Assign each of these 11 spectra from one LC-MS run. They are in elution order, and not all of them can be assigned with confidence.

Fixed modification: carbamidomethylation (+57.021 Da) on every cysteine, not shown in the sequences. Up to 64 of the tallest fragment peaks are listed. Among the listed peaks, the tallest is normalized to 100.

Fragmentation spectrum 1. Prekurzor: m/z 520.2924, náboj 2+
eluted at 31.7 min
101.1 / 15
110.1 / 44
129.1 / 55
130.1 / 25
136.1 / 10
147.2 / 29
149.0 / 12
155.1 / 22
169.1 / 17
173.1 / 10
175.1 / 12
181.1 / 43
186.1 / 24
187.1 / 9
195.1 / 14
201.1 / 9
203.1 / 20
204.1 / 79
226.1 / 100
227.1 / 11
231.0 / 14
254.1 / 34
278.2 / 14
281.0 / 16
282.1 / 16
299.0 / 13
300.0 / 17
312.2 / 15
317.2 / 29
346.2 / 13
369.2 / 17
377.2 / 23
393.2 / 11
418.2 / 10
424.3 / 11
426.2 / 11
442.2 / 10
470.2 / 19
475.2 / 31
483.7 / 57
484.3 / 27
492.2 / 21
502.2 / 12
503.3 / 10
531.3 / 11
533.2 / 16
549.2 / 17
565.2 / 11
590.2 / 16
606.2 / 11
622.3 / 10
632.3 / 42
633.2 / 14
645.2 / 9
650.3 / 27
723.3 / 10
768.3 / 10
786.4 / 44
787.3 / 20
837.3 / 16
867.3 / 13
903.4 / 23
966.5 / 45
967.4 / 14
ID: TFSKSATLGK
Chance of being right: 85%
Not ruled out: none of these (15%)
PTMs: none; Monoisotopic mass: 1038.5710 Da
Annotated peaks: y1 +K 147.2, y2 +G 204.1, y3 +L 317.2, y4 +T 418.2, b6 622.3, b7 +T 723.3, y1-H2O 129.1, y2-H2O 186.1, b2-H2O 231.0, b5-H2O 533.2

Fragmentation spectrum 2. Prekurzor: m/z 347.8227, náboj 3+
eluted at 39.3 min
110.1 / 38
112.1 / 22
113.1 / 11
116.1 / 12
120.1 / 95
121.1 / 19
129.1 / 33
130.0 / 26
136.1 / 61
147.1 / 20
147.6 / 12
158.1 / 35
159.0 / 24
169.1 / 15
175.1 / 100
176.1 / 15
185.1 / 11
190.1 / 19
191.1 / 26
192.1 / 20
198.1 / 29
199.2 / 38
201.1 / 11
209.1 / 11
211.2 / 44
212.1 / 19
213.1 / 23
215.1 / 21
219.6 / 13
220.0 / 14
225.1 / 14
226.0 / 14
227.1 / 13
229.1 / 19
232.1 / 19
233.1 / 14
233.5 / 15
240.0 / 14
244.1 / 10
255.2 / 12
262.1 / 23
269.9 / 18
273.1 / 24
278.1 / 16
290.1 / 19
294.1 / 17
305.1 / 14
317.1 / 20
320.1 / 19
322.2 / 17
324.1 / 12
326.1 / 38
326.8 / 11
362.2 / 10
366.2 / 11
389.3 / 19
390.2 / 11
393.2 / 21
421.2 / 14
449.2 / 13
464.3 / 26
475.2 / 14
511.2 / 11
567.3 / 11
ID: unknown

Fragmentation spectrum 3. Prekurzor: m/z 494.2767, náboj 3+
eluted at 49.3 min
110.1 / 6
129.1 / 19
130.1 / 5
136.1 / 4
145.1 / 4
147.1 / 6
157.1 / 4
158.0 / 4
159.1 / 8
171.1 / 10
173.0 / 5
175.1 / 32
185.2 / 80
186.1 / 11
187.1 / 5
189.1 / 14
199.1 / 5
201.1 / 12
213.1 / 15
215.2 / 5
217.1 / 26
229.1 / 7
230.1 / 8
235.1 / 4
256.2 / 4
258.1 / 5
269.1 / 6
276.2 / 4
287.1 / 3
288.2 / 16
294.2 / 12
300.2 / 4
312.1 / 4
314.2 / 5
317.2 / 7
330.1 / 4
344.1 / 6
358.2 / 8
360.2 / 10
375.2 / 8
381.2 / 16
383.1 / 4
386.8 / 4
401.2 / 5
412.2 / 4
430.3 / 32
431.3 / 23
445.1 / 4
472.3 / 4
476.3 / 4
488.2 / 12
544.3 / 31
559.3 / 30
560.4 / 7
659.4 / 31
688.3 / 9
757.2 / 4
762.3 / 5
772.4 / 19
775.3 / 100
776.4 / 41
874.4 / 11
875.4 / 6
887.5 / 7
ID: not identified

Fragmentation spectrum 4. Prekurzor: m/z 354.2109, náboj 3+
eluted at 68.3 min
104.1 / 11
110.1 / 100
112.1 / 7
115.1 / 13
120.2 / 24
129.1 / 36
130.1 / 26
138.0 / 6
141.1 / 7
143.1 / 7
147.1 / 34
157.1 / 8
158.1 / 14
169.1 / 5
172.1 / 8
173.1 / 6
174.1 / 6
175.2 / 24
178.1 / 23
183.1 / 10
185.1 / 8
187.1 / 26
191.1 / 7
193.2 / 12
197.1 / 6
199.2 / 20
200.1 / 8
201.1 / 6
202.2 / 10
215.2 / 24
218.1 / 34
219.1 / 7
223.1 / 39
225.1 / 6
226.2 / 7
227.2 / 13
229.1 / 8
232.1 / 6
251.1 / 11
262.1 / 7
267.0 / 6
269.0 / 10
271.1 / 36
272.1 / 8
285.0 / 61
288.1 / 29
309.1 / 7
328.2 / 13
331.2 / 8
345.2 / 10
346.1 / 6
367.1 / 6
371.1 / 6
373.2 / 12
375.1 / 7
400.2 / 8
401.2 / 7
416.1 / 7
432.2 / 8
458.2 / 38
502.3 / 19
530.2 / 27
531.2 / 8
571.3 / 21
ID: MRIEVTIAK
Chance of being right: 90%
PTMs: none; Monoisotopic mass: 1059.6111 Da
Annotated peaks: y1 +K 147.1, y2 +A 218.1, y4 +TI 432.2, b2 +MR 288.1, b4 +IE 530.2, b8++ 458.2, y1-H2O 129.1, b2-NH3 271.1, a3 373.2, imm(M) 104.1

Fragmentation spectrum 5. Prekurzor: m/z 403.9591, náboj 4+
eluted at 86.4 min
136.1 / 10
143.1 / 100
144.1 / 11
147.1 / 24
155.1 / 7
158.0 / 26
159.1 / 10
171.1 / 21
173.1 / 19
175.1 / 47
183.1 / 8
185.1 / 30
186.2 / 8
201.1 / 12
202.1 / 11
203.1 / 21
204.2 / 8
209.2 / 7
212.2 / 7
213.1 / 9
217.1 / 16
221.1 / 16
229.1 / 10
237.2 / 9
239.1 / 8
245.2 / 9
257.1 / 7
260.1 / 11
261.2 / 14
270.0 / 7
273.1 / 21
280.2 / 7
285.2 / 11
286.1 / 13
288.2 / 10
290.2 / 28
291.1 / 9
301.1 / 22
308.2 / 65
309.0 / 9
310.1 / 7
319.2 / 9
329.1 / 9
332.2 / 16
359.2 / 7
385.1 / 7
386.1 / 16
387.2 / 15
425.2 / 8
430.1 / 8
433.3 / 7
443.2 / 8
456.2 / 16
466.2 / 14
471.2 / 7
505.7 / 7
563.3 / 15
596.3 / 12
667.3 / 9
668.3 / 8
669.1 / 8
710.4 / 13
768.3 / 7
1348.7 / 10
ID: none found

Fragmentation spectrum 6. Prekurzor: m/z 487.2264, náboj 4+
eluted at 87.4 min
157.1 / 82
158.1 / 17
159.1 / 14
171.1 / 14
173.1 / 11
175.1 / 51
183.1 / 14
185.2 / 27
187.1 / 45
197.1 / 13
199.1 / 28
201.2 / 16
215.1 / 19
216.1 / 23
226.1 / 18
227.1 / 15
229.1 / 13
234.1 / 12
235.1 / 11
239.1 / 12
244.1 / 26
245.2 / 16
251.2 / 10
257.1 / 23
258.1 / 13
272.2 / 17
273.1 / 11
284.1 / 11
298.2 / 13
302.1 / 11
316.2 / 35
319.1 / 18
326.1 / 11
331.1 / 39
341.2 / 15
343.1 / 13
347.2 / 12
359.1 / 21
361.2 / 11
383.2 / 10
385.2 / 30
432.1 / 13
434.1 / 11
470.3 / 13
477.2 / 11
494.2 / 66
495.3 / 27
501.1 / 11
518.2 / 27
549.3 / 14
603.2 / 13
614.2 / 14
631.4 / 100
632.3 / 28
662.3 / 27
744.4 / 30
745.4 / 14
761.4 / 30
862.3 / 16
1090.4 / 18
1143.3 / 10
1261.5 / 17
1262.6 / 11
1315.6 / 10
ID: not identified

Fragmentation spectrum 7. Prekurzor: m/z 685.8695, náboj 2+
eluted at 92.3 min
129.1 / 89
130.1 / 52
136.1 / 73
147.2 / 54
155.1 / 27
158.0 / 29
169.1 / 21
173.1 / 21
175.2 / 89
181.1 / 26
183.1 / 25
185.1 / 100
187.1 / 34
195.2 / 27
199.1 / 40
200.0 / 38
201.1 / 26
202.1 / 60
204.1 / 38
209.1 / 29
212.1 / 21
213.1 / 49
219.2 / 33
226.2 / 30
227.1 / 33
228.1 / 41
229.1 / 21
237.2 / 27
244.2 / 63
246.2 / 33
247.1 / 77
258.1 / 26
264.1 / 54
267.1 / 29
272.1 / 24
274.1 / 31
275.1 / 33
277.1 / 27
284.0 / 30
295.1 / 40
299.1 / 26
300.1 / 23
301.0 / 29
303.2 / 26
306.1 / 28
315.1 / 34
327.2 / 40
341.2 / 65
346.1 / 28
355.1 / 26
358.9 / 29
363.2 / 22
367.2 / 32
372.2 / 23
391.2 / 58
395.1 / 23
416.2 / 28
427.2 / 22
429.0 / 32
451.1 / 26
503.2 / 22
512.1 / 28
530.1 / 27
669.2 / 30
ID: QYATTYINIVGK
Chance of being right: 85%
Not ruled out: none of these (15%)
PTMs: none; Monoisotopic mass: 1369.7242 Da
Annotated peaks: y1 +K 147.2, y2 +G 204.1, y3 +V 303.2, y4 +I 416.2, b3 +QYA 363.2, y1-H2O 129.1, b2-H2O 274.1, b2-NH3 275.1, b3-NH3 346.1, a2 264.1, imm(Y) 136.1

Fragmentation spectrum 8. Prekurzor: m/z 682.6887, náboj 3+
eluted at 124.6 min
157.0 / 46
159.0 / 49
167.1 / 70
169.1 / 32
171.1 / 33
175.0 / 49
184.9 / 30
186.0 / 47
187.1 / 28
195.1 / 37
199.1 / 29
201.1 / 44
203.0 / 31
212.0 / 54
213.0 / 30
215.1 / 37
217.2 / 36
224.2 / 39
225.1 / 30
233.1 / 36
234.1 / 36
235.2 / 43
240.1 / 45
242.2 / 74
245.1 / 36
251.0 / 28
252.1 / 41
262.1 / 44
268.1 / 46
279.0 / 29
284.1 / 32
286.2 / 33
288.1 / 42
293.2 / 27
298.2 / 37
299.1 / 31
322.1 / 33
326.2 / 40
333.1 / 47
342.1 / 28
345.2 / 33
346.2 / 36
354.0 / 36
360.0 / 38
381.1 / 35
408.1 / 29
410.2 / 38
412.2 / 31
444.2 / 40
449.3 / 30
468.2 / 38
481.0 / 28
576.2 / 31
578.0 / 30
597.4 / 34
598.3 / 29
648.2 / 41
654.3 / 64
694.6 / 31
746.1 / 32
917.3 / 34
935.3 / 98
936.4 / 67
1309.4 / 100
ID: IQGVETELKIPFNDEWK
Chance of being right: 35%
Not ruled out: none of these (65%)
Annotated peaks: y2 +WK 333.1, y7 935.3, b2 +IQ 242.2, imm(W) 159.0, y7 isotope 936.4

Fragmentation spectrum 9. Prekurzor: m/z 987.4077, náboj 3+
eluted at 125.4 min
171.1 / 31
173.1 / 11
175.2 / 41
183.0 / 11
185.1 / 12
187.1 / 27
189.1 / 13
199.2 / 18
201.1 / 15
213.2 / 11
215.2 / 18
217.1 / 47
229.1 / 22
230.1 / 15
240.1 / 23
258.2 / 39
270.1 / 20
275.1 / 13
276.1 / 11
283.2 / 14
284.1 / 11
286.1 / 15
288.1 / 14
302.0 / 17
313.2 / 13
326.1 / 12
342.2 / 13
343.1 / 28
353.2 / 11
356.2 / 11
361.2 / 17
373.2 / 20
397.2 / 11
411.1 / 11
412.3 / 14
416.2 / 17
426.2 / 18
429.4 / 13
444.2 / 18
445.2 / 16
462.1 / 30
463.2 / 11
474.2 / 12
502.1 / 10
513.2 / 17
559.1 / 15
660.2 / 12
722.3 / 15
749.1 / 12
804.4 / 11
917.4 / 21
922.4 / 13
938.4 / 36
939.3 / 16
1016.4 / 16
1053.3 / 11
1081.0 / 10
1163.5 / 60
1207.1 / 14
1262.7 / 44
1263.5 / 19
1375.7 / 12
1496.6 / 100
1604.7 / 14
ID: unknown

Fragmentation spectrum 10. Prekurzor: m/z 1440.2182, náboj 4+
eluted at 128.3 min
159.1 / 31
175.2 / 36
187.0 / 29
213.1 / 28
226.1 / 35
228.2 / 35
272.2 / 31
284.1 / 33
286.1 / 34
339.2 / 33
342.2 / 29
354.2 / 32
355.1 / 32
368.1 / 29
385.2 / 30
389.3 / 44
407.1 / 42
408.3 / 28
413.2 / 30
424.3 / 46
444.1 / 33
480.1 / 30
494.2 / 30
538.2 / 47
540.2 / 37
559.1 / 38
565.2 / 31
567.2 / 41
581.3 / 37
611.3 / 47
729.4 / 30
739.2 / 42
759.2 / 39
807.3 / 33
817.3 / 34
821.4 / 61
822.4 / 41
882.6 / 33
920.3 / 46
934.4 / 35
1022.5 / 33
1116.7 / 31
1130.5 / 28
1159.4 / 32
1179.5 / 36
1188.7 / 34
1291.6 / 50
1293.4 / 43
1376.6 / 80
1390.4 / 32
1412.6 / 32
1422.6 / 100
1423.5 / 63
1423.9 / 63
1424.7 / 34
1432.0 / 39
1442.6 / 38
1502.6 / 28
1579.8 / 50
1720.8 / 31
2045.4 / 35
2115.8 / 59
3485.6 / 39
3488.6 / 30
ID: no peptide assigned

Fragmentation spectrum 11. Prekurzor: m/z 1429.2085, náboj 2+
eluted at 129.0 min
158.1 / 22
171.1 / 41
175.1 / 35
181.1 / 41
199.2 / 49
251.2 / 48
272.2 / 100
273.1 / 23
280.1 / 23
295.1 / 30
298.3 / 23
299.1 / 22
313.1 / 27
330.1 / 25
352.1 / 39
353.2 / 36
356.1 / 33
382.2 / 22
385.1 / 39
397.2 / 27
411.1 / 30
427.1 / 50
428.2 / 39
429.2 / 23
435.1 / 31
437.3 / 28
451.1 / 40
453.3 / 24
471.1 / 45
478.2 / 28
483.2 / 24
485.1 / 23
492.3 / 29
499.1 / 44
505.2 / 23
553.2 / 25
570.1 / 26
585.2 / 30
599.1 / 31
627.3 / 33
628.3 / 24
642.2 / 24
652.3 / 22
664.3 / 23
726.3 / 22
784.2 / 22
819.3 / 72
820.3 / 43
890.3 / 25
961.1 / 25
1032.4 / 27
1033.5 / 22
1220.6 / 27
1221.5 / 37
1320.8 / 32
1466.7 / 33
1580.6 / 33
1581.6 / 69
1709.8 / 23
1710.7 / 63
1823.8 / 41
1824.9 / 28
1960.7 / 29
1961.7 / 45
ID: not identified

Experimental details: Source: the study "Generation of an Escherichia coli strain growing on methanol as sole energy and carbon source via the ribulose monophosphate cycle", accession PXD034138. In terms of species, the sample is from Escherichia coli. The study compares the proteome of an ancestral methanol-dependent Escherichia coli strain (BW25113 ΔfrmA ΔtpiA expressing mdh, hps and phi) grown on methanol plus pyruvate with that of an evolved synthetic methylotroph grown on methanol alone. Five biological replicate cultures per strain were harvested at mid-exponential phase and analysed by label-free proteomics. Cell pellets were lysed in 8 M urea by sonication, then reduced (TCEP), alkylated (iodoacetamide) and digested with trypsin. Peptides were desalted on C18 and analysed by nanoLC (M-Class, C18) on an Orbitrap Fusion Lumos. The sample: material: cells. Digestion: trypsin. The mass spectrometer used for acquisition was Orbitrap Fusion Lumos. MS2 resolution: low (0.5 m/z tolerance).